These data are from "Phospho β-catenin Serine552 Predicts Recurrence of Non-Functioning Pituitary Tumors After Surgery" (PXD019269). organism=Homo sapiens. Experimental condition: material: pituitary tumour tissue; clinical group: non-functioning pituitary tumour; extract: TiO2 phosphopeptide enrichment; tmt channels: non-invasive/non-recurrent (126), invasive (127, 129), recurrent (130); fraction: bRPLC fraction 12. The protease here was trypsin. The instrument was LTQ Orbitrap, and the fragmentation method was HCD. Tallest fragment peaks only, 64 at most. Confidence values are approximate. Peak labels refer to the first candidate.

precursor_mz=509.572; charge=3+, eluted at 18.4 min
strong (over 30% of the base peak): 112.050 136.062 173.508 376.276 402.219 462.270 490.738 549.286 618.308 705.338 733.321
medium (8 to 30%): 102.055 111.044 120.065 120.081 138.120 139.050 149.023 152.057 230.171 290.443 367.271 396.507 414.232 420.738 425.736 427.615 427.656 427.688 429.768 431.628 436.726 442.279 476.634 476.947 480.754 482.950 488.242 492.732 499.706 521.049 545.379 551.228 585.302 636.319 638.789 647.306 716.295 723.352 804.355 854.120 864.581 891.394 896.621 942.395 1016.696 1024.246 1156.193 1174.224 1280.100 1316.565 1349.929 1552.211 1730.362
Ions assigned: y1 +T (120.065); y6 (733.321); y7 +A (804.355); y8 +S (891.394); b2 +[+229.1629]-GD (402.219); b3 +F (549.286); b4 +S (636.319); b5 +S (723.352); b10++ (647.306); y1-H2O (102.055); y6-NH3 (716.295); b4-H2O (618.308); b5-H2O (705.338); b10-NH3++ (638.789); Imm-F (120.081); whole tag (230.171)
Call: [+229.1629]-GDFSSANNRDNT
Estimated confidence: 99%
Mods: a TMT 6/10/11-plex tag on the N-terminus
Formula: C58[13C]4H96N19[15N]O25
Backbone bonds with an ion: 7 of 11
Protein's organism: Homo sapiens
Precursor neutral mass: 1525.694 Da
Termini: one end was not made by the enzyme
Order not shown by the fragments: G1-D2, N7-D10